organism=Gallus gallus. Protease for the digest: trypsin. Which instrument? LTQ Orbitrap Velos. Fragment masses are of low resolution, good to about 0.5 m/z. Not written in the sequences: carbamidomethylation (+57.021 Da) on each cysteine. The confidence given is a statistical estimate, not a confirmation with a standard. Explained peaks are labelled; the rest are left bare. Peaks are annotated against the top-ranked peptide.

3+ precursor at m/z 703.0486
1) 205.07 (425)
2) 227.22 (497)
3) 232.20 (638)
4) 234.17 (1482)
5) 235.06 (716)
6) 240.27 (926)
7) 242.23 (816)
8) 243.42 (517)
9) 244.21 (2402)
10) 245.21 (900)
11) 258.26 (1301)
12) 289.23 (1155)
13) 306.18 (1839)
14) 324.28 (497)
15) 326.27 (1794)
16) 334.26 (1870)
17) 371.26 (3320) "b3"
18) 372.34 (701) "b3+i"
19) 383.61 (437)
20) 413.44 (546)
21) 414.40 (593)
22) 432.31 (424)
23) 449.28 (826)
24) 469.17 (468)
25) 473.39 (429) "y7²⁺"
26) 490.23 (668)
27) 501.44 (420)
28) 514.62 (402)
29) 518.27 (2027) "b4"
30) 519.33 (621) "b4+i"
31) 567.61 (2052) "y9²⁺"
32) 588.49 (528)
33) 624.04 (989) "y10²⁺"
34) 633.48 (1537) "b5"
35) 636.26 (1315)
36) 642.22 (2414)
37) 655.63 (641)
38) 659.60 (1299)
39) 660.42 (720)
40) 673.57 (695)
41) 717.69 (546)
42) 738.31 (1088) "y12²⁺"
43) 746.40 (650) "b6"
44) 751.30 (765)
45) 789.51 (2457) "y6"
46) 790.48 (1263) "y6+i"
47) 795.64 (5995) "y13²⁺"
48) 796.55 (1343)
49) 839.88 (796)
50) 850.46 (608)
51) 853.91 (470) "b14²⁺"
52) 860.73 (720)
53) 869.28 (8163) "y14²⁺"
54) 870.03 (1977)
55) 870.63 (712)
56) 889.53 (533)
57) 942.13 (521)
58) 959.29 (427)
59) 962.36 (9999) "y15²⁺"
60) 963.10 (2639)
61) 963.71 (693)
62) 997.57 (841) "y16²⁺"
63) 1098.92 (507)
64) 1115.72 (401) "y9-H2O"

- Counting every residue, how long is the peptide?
  It has 17 residues.

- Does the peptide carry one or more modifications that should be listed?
  Modifications to report: none.

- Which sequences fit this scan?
  LAWFDLDLSTRPYQLLR, probability 0.99